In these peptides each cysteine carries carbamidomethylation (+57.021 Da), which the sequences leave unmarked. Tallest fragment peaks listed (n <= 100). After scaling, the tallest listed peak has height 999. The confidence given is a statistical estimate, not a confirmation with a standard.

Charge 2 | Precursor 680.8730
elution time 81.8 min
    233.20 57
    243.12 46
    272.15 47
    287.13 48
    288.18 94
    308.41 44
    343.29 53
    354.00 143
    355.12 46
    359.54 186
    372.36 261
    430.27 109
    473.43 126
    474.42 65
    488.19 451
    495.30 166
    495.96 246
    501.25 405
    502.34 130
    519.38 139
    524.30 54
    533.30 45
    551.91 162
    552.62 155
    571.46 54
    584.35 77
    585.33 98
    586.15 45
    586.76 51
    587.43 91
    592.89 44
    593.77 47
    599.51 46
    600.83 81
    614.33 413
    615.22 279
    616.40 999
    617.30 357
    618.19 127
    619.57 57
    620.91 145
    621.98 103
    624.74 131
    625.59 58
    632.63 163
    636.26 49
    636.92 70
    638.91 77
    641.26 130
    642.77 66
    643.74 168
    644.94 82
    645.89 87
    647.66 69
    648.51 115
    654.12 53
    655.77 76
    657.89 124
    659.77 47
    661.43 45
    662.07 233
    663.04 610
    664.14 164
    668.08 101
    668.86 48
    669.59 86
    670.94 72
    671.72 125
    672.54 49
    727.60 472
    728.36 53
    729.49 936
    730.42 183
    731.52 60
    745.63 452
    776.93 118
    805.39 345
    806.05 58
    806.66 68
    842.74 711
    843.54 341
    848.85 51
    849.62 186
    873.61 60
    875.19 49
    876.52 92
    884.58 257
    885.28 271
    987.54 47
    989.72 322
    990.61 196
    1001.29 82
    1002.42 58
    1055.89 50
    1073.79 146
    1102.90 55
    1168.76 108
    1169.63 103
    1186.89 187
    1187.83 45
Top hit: EELFLLQEALR
Certainty: very strong
Modifications: none
Theoretical neutral mass: 1359.7398 Da
Precursor mass error: -6.1 ppm
Explained intensity: 49%
Backbone bonds with an ion: 9 of 10
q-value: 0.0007
Protein: Kinesin-like protein KIF21B (Kif21b, Q9QXL1)
Position in protein: 949-959
Taxon: Mus musculus
Peaks accounted for: y2 at 288.18; y3 at 359.54; b3 at 372.36; y4 at 488.19; b4-H2O at 501.25; b4-H2O isotope at 502.34; b4 at 519.38; y9++ at 551.91; y5-NH3 at 599.51; y5 at 616.40; y5 isotope at 617.30; b5 at 632.63; b6-H2O at 727.60; y6 at 729.49; y6 isotope at 730.42; b6 at 745.63; y7 at 842.74; y7 isotope at 843.54; b7 at 873.61; y8 at 989.72; y8 isotope at 990.61; b9 at 1073.79; y9 at 1102.90; b10-H2O at 1168.76; b10 at 1186.89; b10 isotope at 1187.83

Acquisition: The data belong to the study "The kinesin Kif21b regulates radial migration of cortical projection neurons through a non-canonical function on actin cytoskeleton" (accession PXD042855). The sample was sourced from Mus musculus. Conditions of this sample: material: brain cortex; time: embryonic day 18. The proteins had been digested by trypsin. Peptides were fragmented with CID and the spectra were recorded on Orbitrap Exploris 480. Fragment masses are of low resolution, good to about 0.5 m/z.